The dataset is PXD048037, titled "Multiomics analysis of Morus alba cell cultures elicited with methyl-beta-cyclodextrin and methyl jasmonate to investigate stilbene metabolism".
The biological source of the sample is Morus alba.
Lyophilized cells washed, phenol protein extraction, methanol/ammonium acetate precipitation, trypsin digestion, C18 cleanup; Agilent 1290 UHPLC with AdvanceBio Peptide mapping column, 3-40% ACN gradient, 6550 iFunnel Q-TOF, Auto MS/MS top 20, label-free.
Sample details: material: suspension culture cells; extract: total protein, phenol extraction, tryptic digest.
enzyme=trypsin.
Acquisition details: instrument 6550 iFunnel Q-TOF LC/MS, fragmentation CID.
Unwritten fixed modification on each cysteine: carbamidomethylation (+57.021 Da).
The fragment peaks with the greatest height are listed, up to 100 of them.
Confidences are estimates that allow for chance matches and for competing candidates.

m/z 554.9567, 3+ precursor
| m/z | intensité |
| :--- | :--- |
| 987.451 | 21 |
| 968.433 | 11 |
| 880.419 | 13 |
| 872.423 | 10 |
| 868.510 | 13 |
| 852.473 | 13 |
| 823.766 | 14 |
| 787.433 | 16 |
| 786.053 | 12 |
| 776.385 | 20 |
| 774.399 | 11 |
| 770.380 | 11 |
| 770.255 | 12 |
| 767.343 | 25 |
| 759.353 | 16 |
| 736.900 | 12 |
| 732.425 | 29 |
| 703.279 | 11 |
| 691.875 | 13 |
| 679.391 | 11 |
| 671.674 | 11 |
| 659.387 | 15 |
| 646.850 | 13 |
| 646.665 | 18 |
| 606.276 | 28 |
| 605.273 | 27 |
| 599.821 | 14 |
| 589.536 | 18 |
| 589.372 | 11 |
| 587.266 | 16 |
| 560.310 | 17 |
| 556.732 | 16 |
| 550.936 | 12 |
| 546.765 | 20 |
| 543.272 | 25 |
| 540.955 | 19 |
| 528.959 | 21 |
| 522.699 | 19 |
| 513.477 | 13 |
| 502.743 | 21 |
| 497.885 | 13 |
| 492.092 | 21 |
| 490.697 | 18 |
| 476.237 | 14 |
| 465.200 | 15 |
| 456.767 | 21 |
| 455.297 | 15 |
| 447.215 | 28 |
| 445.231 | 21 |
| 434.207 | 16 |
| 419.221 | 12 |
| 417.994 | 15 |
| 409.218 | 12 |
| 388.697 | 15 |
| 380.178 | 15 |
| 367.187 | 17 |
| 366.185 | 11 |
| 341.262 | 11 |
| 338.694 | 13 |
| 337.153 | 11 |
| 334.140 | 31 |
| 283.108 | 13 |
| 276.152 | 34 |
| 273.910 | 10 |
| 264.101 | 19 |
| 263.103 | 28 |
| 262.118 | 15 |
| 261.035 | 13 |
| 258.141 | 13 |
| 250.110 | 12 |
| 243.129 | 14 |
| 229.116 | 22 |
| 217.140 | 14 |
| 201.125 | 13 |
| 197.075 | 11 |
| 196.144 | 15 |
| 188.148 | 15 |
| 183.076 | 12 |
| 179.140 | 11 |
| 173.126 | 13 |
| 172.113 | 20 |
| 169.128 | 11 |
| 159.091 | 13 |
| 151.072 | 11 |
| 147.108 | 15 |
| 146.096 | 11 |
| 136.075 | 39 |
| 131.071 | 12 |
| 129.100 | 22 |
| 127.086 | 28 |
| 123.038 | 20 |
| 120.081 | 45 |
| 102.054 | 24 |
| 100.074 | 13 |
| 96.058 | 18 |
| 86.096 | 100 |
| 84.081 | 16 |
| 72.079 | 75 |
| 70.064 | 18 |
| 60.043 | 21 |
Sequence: FDALLVDLK[Carbamyl]EAEEK
Confidence in the match: high, 90%
Next best: none
Mods: carbamylation on K9
Theoretical neutral mass: 1661.8512 Da
Backbone bonds with an ion: 10 of 13
From protein: ATP synthase subunit d, mitochondrial (L484_014126, W9SNX9)
Assignments: V immonium at 72.079, K-NH3 immonium at 84.081, L/I immonium at 86.096, E immonium at 102.054, F immonium at 120.081, y2-H2O at 258.141, b2 at 263.103, y2 at 276.152, b3 at 334.140, y6-NH3(2+) at 380.178, y6(2+) at 388.697, y7(2+) at 445.231, b4 at 447.215, y4 at 476.237, y8(2+) at 502.743, y9-H2O(2+) at 543.272, b5 at 560.310, y5-H2O at 587.266, y10-H2O(2+) at 599.821, y5 at 605.273, b6 at 659.387, y12-H2O(2+) at 691.875, y6-NH3 at 759.353, b7 at 774.399, y6 at 776.385, y7-NH3 at 872.423, y8-NH3 at 987.451